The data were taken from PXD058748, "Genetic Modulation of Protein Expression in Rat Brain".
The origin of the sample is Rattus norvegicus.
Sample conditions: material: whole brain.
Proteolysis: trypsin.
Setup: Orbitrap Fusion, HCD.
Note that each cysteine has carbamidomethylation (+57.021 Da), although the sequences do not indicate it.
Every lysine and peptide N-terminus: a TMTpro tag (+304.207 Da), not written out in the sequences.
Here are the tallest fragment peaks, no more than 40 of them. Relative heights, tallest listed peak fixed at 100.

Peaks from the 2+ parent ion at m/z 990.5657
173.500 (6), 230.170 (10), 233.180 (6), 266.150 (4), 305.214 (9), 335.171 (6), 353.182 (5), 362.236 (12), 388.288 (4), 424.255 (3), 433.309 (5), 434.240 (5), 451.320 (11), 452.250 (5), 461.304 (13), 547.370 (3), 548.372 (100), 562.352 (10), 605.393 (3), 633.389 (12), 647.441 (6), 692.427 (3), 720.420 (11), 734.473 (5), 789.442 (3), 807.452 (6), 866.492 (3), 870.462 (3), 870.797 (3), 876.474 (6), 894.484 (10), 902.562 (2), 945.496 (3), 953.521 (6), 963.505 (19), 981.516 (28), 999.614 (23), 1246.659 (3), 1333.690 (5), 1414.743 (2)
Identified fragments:
  266.150 PPA internal
  305.214 whole tag
  353.182 SPPA internal
  362.236 b1
  433.309 a2
  451.320 y1
  452.250 PPASV internal
  461.304 b2
  548.372 y2
  562.352 b3
  605.393 a4
  633.389 b4
  647.441 y3
  692.427 a5
  720.420 b5
  734.473 y4
  789.442 b6-H2O
  807.452 b6
  866.492 a7
  876.474 b7-H2O
  894.484 b7
  902.562 y6
  953.521 a8
  963.505 b8-H2O
  981.516 b8
  999.614 y7
  1246.659 b11
  1333.690 b12
  1414.743 b13-H2O
Likeliest peptide: GVTASSSSPPASVPK (confidence 99%)
Mods: only the fixed ones; Chemical formula: C74[13C]14H148N18[15N]4O28; Theoretical neutral mass: 1979.1185 Da; Precursor error: -0.8 ppm; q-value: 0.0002; Source protein: Neural cell adhesion molecule 1 (Ncam1, A0A8I6ACD2); Protein's organism: Rattus norvegicus; Precursor neutral mass: 1979.117 Da